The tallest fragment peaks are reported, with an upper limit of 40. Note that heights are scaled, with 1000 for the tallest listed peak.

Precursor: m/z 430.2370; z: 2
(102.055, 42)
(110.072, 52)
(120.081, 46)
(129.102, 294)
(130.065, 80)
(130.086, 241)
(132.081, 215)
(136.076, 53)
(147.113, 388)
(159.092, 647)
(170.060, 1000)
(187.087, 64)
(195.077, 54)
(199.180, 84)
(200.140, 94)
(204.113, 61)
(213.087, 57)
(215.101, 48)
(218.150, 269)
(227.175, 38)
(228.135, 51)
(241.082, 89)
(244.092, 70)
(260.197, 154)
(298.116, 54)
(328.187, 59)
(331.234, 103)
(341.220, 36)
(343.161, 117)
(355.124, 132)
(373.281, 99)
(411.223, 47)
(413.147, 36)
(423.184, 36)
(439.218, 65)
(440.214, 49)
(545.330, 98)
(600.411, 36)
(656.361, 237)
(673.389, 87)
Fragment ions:
y1: 147.11
y2: 218.15
y3: 331.23
y5: 545.33
y6: 673.39
y1-H2O: 129.10
y1-NH3: 130.09
y2-H2O: 200.14
y6-NH3: 656.36
b2-NH3: 298.12
b3-NH3: 413.15
internal DV: 215.10
internal QD: 244.09
internal DVI: 328.19
internal QDV: 343.16
Imm-W: 159.09
Candidate: WQDVIAK
How sure: confident, 99%
Modifications: none; Elemental formula: C40H62N10O11; Calculated monoisotopic mass: 858.4600 Da; Backbone bonds with an ion: 5 of 6; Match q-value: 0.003; From protein: Phosphoglycerate mutase 1 (GPM1, P00950); Position in protein: 163-169; Neutral mass: 858.459 Da; Residues whose order the peaks leave open: D3-V4

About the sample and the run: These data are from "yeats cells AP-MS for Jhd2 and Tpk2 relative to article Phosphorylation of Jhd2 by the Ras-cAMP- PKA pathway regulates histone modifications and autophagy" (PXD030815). Material from Saccharomyces cerevisiae was analysed. Recorded for this sample: material: affinity-purified protein complexes from cell lysate; medium: YPD rich medium; time: grown to OD600 1.0; extract: anti-FLAG or IgG bead affinity purification, on-bead trypsin digest. Protein digestion was performed with trypsin. Spectra were acquired by HCD fragmentation; the instrument was Q Exactive HF.